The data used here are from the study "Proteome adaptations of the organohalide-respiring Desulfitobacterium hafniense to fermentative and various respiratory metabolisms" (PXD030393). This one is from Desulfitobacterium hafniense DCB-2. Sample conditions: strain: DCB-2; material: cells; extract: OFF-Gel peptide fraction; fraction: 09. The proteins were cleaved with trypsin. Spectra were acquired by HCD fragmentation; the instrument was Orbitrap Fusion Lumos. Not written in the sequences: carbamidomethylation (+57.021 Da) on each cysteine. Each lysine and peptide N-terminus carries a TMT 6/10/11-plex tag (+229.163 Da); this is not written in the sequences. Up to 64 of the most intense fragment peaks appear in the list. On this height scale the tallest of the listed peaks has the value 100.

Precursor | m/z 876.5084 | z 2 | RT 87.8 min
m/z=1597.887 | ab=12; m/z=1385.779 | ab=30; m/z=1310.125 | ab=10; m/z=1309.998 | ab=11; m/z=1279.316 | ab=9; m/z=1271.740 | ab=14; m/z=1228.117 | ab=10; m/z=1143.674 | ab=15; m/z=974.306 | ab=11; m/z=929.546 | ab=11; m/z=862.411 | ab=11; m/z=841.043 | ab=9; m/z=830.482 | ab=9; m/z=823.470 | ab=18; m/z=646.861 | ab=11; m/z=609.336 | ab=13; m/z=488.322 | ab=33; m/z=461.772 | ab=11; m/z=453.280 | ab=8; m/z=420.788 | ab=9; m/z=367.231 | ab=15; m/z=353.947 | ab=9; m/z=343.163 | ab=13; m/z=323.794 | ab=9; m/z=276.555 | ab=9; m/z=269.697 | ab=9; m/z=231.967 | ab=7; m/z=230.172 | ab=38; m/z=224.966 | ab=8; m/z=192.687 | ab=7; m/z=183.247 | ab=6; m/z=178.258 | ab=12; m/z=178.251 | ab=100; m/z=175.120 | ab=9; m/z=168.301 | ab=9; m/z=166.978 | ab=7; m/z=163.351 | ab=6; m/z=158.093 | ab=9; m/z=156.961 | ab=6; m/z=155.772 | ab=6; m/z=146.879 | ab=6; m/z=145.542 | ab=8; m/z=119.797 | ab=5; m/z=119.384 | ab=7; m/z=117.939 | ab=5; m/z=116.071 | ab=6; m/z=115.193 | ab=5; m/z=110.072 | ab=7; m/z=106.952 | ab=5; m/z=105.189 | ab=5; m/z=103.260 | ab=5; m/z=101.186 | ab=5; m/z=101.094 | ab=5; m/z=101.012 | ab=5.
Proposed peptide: HNQTIVLNDLLSR, probability 99%
Molecular formula: C73[13C]4H131N22[15N]O23 | Calculated mass: 1750.9893 Da | Precursor error: +7.4 ppm | Matched intensity: 39% | Source protein: Uncharacterized protein (Dhaf_0630, B8FV50) | Organism: Desulfitobacterium hafniense | Neutral mass: 1751.002 Da | Residues whose order the peaks leave open: T4-I5, L7-D9, L10-S12
Ions assigned: 110.072 -> H immonium, 158.093 -> y1-NH3, 175.120 -> y1, 230.172 -> whole tag, 343.163 -> internal-LND, 367.231 -> b1, 453.280 -> a2, 461.772 -> b6(2+), 488.322 -> y4, 609.336 -> b3, 823.470 -> b5, 830.482 -> y7, 929.546 -> y8, 1143.674 -> y10, 1271.740 -> y11, 1385.779 -> y12